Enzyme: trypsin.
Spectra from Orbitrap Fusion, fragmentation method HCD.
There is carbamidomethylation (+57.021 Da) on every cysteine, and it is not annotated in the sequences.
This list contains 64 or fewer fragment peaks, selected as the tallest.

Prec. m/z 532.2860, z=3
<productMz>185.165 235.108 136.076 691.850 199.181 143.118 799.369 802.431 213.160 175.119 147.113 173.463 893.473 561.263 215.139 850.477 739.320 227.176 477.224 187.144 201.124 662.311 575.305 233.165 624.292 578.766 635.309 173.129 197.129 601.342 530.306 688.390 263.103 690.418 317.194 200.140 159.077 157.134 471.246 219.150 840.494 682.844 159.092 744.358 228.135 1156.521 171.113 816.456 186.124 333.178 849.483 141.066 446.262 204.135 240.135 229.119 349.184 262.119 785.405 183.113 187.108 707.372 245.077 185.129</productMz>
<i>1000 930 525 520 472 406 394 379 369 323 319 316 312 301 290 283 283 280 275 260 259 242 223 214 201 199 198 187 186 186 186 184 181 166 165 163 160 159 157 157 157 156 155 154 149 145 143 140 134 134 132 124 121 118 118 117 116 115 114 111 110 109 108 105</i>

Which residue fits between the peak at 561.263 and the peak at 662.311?
The peaks are 101.048 apart, matching threonine (T) with residue mass 101.048.

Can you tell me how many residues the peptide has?
It has 14 residues.

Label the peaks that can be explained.
175.119  y1 +R
349.184  y3 +SS
561.263  y5 +PD
662.311  y6 +T
799.369  y7 +H
1156.521  y10 +DEI
578.766  y10²⁺
635.309  y11²⁺ +I
691.850  y12²⁺ +L
213.160  b2 +VI
682.844  y12-H2O²⁺
185.165  a2
471.246  LIDE internal

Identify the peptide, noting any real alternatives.
#1 VILIDEIHTPDSSR, confident, 99%

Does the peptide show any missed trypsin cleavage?
Zero missed sites.

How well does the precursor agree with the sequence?
Expected m/z 532.2860; deviation 0.0 ppm.

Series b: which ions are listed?
b2.

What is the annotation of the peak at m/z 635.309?
The ion y11²⁺ gives the peak at m/z 635.309; it corresponds to the last 11 residues (IDEIHTPDSSR), charge 2+.